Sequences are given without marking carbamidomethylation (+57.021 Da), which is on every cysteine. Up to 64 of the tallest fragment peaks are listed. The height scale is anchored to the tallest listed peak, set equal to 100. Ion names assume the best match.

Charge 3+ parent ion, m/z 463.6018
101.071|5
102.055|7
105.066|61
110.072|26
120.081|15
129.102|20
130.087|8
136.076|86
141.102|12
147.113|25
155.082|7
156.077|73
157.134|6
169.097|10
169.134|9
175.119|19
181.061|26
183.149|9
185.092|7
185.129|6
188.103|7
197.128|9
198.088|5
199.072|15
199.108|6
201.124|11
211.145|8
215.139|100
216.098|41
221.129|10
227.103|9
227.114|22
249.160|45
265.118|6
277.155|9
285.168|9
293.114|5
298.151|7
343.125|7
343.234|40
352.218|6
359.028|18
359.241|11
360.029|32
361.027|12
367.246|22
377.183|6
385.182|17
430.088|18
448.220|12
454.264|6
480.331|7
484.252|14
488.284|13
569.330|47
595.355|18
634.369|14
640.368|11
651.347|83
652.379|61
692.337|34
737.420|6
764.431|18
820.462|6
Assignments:
* 147.113 = y1 +K
* 343.234 = y3 +PV
* 569.330 = y5 +PE
* 285.168 = y5²⁺
* 640.368 = y6 +A
* 737.420 = y7 +P
* 367.246 = b3 +RPL
* 480.331 = b4 +I
* 595.355 = b5 +D
* 652.379 = b6 +G
* 820.462 = b8 +PA
* 129.102 = y1-H2O
* 130.087 = y1-NH3
* 454.264 = y4-H2O
* 175.119 = b3-H2O²⁺
* 634.369 = b6-H2O
* 102.055 = E immonium
Peptide: RPLIDGPAPEPVK
ID confidence: 0.99
Modified residues: none; Molecular formula: C63H105N17O18; Monoisotopic mass: 1387.7823 Da; Precursor mass error: +0.9 ppm; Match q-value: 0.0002; Source protein: Sulfite reductase [ferredoxin] (sir, P9WJ03); Position in protein: 314-326; Protein's organism: Mycobacterium tuberculosis; Order not fixed by the main ion series: R1-L3, P9-E10, P11-V12
Apparently also in the isolation window: YLYEIAR [z=2] - b2 277.155, y3 359.241, y4 488.284, y5 651.347, y6 764.431

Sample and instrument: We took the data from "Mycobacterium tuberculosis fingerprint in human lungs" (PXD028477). Species listed for the study: Homo sapiens and Mycobacterium tuberculosis H37Rv. Sample conditions: material: exhaled breath condensate; extract: total protein, trypsin digest. Digest: trypsin. Instrument used: Q Exactive HF-X.